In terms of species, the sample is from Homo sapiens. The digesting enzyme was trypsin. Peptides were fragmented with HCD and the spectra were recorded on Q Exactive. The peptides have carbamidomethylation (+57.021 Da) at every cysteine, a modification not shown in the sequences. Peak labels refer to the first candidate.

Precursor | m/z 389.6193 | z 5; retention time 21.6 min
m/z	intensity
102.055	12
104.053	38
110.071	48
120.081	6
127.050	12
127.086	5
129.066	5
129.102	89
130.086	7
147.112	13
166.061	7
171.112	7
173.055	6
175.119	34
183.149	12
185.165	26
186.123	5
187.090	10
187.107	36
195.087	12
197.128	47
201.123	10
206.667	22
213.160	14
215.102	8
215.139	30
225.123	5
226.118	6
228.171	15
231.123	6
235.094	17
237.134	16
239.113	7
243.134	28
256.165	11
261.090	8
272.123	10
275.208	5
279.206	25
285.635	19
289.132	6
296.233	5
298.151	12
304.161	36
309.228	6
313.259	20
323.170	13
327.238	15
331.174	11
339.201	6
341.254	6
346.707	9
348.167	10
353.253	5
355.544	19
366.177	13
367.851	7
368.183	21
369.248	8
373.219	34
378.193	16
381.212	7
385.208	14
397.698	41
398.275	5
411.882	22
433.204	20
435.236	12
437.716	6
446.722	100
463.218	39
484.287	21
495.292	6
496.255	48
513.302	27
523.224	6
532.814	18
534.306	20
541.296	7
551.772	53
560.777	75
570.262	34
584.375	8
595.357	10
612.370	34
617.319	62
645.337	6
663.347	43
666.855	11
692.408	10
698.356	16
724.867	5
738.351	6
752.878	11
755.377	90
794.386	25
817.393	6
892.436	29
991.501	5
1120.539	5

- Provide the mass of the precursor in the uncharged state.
  1943.060 Da; that is (m/z − 1.00728) times 5.

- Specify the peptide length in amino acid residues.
  Peptide length = 17 residues.

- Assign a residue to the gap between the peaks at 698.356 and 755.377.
  The gap equals 57.021 and corresponds to glycine (G), which has a residue mass of 57.021.

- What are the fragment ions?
  446.722 -> y(7)++, 755.377 -> y(6), 560.777 -> y(9)++, 617.319 -> y(10)++, 551.772 -> y(9)-H2O++, 110.071 -> imm. H, 496.255 -> y(8)++, 304.161 -> y(2), 187.107 -> int DV-CO, 570.262 -> y(4), 175.119 -> y(1), 612.370 -> b(6), 892.436 -> y(7), 185.165 -> int VL-CO, 411.882 -> y(10)+++, 433.204 -> y(3), 285.635 -> y(4)++, 237.134 -> int VH, 378.193 -> y(6)++, 698.356 -> y(5), 228.171 -> b(2), 327.238 -> b(3), 213.160 -> int VL, 385.208 -> int VLGD, 366.177 -> int EVH, 298.151 -> y(7)+++, 195.087 -> int HG, 102.055 -> imm. E, 752.878 -> y(13)++, 331.174 -> y(8)+++, 666.855 -> y(11)++, 348.167 -> int EVH-H2O, 272.123 -> int GDV, 584.375 -> a(6), 215.102 -> int DV, 171.112 -> int LG, 309.228 -> b(3)-H2O, 738.351 -> y(6)-NH3, 437.716 -> y(7)-H2O++, 173.055 -> int GD, 341.254 -> int KVL, 398.275 -> int KVLG, 1120.539 -> y(9), 991.501 -> y(8), 186.123 -> int GK

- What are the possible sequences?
  VKVLGDVIEVHGKHEER (prob. 99%)
Likely interfering peptide: ELMMEVCKK, 3+, precursor 389.86. Ions: 147.112 -> y(1), 243.134 -> b(2), 275.208 -> y(2), 435.236 -> y(3), 534.306 -> y(4), 663.347 -> y(5), 794.386 -> y(6)